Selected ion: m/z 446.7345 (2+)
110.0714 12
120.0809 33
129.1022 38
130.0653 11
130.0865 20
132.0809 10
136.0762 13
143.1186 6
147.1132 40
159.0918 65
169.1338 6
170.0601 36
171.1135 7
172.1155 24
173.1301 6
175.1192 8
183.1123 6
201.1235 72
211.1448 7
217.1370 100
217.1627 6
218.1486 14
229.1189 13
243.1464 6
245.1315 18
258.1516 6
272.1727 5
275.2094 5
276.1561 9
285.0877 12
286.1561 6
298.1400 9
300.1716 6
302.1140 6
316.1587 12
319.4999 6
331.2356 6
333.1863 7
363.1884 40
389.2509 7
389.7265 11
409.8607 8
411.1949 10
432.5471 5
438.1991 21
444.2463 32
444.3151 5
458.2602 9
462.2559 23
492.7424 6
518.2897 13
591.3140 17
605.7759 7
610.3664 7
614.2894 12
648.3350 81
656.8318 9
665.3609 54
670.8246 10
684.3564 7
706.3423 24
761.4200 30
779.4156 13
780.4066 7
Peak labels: y1 +K (147.1132); y2 +E (276.1561); y3 +S (363.1884); y4 +V (462.2559); y5 +W (648.3350); y6 +L (761.4200); b2 +ML (245.1315); y1-18 (129.1022); y1-17 (130.0865); y4-18 (444.2463); y5-17^2 (316.1587); a2 (217.1370); int WV (286.1561); int LW (300.1716); imm(W) (159.0918)
Interpretation: MLWVSEK (99%)
Formula: C41H65N9O11S | Calculated mass: 891.4524 Da | Matched intensity: 45% | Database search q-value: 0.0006 | Source protein: ATP-dependent 6-phosphofructokinase, liver type (Pfkl, P12382) | Observed mass: 891.454 Da | Peptide ends: one end was not made by the enzyme | Stretches of unproven order: none

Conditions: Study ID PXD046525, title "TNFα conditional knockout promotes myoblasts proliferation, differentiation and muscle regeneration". Organism(s): Mus musculus. Experimental condition: material: primary myoblasts; genotype: floxed control (Tnf flox); time: 2 days differentiation; extract: cytoplasmic protein fraction. For digestion, trypsin was used. These are HCD spectra acquired on Orbitrap Exploris 480.